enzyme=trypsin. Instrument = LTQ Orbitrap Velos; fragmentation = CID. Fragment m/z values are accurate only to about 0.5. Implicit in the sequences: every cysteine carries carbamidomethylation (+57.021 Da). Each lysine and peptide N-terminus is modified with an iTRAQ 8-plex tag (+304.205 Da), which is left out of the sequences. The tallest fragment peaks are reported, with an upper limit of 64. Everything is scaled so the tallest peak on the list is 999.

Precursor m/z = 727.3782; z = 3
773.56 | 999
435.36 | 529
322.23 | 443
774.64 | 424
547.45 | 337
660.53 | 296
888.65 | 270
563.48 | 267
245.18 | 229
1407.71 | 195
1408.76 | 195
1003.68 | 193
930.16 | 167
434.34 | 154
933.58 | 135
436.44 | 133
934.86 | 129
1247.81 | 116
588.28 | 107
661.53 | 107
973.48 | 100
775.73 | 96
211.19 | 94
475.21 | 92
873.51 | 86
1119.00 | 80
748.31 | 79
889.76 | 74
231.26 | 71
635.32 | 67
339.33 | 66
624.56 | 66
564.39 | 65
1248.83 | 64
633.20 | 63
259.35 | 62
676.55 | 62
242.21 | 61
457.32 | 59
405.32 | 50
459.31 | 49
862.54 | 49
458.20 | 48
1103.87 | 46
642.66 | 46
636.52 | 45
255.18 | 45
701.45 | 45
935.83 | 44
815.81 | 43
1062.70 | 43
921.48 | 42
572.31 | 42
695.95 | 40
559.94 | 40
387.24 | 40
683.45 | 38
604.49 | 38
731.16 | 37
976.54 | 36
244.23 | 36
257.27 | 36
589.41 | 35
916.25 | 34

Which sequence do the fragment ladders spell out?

Precursor (3+) at m/z 727.3782: neutral mass 2179.113 Da.

The y-ion series, read from the C-terminus, with a start of 19.018 (water plus a proton):
y2 322.23: +303.21 = a gap consistent with F + R, or M(+15.99) + R
y3 435.36: +113.13 = L/I
y4 563.48: +128.12 = Q
y5 676.55: +113.07 = L/I
y7 933.58: +257.03 = a gap consistent with A + W, or C(+57.02) + P, or E + Q, or R + T
y8 1062.70: +129.12 = E
MH+ - last y ion: 1117.42 = an unresolved gap

b series | from N-terminus | start H+ (1.007):
b1 434.34: +433.33 = E with the terminal +304.21
b2 547.45: +113.11 = L/I
b3 660.53: +113.08 = L/I
b5 888.65: +228.12 = a gap consistent with D + L/I, or E + V, or M + P, or N + N
b6 1003.68: +115.03 = D
b8 1247.81: +244.13 = a gap consistent with D + E, or F + P, or L/I + M, or M(+15.99) + P

From b 1003.68, y 1062.70 and the neutral mass: 114.75 = D

So far the sequence reads ELL[228.12]DDE[257.03]LQL[303.21], with masses in place of the unread parts. L = Leu or Ile.

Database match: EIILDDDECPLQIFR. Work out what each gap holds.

228.12 Da is LD, whose residues add up to 228.111.
257.03 Da is C(+57.02)P, whose residues add up to 257.083.
303.21 Da is FR, whose residues add up to 303.170.
Its calculated mass is 2179.114 Da, and the precursor gives 2179.113.

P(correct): 0.99
Peak identities: y6+ or b4+ = 773.56; y3+ = 435.36; y2+ = 322.23; b2+ = 547.45; b3+ = 660.53; b5+ = 888.65; y4+ = 563.48; y11+ or b9+ = 1407.71; b6+ = 1003.68; b13++ = 930.16; b1+ = 434.34; y7+ = 933.58; y3+ 13C = 436.44; b8+ = 1247.81; b3+ 13C = 661.53; b12++ = 873.51; b5+ 13C = 889.76; b8++ = 624.56; y4+ 13C = 564.39; b8+ 13C = 1248.83; y5+ = 676.55; y8+ = 1062.70; b7++ = 559.94